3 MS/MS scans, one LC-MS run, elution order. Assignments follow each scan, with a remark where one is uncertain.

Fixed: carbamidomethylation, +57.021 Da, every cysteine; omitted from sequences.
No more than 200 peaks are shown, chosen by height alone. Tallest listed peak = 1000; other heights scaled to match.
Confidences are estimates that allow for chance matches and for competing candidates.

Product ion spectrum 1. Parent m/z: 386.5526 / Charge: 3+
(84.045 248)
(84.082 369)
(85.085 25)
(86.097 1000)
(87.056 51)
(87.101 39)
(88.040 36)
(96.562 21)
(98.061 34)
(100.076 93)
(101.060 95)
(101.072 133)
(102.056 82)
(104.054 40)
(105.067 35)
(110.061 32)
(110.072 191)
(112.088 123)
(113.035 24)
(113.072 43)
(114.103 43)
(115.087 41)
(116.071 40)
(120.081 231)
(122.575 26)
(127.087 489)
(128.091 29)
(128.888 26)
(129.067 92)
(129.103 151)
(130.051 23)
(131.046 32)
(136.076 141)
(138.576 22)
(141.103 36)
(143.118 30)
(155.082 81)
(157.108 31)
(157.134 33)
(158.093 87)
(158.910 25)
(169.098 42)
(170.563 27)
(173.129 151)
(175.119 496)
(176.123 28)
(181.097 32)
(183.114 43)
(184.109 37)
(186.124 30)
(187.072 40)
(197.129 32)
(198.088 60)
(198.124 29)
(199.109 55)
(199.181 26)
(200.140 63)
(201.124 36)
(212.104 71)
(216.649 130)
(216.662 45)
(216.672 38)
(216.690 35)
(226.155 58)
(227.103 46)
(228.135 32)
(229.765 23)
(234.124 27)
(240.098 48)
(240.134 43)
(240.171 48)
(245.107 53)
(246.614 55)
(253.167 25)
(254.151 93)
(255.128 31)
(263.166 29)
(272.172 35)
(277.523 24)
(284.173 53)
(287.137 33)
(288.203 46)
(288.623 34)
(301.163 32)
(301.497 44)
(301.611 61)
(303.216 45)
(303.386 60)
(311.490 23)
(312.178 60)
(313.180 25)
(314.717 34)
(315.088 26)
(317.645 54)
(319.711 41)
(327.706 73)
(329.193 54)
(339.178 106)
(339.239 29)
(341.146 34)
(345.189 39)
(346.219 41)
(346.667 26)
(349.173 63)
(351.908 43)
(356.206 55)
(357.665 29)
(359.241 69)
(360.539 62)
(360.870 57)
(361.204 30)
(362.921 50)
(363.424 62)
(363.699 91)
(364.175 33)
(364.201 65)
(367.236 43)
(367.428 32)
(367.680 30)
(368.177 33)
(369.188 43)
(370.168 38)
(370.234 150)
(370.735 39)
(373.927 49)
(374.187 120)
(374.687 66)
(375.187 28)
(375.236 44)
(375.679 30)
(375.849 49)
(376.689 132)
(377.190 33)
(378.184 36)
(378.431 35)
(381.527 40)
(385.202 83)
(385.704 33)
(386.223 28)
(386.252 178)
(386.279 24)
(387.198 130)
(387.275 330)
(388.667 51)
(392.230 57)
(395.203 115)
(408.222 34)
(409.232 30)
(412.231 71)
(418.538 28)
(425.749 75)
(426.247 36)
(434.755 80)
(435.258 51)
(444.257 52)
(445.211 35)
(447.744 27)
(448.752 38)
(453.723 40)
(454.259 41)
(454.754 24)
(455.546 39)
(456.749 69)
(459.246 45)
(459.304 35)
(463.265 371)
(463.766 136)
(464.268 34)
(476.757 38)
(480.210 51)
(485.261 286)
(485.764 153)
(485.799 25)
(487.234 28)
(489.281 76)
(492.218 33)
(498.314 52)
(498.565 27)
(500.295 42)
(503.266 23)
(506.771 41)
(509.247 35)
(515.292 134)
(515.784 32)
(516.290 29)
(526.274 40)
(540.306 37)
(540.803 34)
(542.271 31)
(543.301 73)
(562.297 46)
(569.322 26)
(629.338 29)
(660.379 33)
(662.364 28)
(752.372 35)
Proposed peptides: no reliable match
Neutral mass: 1156.636 Da

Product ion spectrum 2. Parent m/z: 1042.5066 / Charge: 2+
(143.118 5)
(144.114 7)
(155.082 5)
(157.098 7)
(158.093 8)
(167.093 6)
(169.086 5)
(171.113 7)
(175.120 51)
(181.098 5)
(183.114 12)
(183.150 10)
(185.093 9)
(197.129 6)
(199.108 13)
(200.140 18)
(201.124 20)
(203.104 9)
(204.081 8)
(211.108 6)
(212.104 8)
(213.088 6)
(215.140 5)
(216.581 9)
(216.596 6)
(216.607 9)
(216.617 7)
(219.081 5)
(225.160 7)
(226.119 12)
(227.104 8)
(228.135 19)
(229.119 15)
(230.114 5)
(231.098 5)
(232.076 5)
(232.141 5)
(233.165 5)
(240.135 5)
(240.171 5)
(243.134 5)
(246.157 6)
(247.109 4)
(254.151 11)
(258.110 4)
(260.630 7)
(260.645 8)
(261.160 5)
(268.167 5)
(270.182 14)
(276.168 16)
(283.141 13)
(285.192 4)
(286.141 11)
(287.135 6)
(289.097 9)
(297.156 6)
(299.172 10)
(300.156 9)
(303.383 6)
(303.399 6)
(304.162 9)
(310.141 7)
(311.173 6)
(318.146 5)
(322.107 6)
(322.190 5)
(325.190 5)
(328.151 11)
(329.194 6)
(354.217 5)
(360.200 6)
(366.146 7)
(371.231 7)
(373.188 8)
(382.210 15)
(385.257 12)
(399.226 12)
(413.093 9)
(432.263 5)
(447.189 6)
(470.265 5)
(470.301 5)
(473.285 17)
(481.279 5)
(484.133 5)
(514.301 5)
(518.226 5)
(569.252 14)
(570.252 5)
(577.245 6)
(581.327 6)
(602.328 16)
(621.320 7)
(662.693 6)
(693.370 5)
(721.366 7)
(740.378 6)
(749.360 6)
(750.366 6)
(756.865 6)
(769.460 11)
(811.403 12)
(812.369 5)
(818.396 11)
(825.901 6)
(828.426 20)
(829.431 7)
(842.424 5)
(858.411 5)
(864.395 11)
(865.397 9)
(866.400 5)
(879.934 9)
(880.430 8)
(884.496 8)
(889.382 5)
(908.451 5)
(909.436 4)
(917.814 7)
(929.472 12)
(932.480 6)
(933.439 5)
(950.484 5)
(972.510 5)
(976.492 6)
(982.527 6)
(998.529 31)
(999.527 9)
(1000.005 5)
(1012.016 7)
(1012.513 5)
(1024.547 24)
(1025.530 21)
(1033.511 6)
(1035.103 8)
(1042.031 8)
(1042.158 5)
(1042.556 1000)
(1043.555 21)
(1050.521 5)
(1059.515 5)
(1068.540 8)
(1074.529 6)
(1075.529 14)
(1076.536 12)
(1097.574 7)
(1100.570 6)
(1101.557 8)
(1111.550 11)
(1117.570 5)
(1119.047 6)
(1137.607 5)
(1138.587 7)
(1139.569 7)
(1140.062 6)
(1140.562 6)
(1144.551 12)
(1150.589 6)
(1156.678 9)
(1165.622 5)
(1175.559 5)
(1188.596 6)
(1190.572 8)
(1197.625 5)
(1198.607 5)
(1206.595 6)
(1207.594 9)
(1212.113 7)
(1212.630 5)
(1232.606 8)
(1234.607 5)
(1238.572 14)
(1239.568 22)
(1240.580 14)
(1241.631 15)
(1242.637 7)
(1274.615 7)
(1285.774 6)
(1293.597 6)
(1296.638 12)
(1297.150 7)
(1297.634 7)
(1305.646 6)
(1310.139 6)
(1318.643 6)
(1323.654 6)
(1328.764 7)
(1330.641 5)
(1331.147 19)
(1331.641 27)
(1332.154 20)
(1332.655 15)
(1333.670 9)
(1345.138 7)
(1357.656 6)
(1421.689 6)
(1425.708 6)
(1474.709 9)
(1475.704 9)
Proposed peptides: not identified
Neutral mass: 2082.999 Da

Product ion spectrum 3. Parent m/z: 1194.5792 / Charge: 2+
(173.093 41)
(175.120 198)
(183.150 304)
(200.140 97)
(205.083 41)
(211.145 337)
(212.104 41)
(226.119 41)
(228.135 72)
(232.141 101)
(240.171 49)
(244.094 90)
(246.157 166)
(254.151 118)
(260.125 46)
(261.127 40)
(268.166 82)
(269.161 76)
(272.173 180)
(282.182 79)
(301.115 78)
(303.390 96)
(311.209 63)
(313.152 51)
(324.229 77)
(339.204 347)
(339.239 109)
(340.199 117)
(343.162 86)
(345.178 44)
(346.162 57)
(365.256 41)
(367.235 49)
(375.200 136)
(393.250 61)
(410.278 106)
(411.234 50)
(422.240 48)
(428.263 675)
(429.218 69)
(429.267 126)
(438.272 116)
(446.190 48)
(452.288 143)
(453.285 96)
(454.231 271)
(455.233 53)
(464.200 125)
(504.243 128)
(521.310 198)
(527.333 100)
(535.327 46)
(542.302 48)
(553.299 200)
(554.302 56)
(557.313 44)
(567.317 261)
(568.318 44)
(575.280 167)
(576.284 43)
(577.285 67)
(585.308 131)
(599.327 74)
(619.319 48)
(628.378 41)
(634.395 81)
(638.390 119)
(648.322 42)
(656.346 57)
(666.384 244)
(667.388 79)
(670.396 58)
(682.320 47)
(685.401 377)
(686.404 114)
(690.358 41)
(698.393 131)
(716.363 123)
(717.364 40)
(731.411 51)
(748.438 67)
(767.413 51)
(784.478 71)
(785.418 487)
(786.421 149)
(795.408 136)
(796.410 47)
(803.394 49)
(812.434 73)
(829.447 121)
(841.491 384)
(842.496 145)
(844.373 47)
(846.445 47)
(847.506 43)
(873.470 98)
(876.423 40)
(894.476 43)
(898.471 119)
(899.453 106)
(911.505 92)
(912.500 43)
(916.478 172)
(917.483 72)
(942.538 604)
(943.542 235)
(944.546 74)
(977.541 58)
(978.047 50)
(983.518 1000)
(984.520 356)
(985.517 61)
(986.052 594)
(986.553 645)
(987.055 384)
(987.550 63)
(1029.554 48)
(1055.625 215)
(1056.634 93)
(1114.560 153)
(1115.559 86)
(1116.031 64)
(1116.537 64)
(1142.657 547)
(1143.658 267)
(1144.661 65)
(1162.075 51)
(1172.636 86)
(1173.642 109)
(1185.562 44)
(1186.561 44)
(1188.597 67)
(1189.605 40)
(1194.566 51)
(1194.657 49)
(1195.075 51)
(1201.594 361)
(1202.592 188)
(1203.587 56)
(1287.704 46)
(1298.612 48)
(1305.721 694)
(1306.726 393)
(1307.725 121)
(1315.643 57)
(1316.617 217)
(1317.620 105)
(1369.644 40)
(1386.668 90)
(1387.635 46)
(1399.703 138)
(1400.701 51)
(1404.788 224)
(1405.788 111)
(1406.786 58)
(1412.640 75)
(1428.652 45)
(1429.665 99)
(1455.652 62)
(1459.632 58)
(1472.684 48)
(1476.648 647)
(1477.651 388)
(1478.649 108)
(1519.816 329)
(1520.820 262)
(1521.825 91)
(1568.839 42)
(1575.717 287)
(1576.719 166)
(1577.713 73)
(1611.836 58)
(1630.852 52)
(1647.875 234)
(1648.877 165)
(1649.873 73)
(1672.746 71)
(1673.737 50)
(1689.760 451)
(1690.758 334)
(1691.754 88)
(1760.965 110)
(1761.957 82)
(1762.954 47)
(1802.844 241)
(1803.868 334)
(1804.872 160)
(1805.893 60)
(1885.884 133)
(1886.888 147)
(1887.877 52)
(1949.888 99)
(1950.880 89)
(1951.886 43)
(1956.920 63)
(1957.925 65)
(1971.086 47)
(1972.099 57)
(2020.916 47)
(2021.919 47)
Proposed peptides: unassigned
Neutral mass: 2387.144 Da

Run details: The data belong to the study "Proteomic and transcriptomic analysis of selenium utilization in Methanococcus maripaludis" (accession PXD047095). Species of origin: Methanococcus maripaludis. Experimental condition: strain: JJ (DSM 2067); genome: CP026606; material: cells; medium: McSe medium. Peptides were produced with trypsin as the protease. Spectra were acquired by HCD fragmentation; the instrument was Q Exactive.